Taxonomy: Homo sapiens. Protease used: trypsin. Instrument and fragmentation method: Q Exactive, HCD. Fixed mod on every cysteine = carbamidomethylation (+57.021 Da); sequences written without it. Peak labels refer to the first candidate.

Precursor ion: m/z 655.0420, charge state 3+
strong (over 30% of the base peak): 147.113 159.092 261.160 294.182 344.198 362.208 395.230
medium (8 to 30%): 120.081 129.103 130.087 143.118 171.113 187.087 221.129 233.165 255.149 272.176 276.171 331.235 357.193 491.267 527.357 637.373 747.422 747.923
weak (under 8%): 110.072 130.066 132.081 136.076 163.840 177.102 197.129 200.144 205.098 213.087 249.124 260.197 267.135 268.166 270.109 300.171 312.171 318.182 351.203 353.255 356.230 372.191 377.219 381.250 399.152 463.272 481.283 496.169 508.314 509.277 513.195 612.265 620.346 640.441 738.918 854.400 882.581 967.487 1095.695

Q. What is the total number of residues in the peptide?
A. 17 residues.

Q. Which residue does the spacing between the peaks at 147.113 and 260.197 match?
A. Gap: 113.084 | Match: leucine or isoleucine (L/I) | Residue mass: 113.084

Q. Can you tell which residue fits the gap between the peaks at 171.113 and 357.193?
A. The spacing comes out at 186.080. That corresponds to tryptophan (W), residue mass 186.079.

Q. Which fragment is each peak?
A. immonium W at 159.092, y1 at 147.113, a2 at 143.118, y1-18 at 129.103, y5 at 527.357, b3 at 357.193, y13^2 isotope at 747.923, y13^2 at 747.422, y1-17 at 130.087, y3 at 331.235, b2 at 171.113, y6 at 640.441, y7 at 882.581, int PVA at 268.166, y2 at 260.197, int PDGE at 399.152, int PDGENV at 612.265, int IPVA at 381.250, int PDG at 270.109, int PDGEN at 513.195, y9 at 1095.695

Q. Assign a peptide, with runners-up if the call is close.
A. GIWIPDGENVK[GG]IPVAIK (prob. 99%)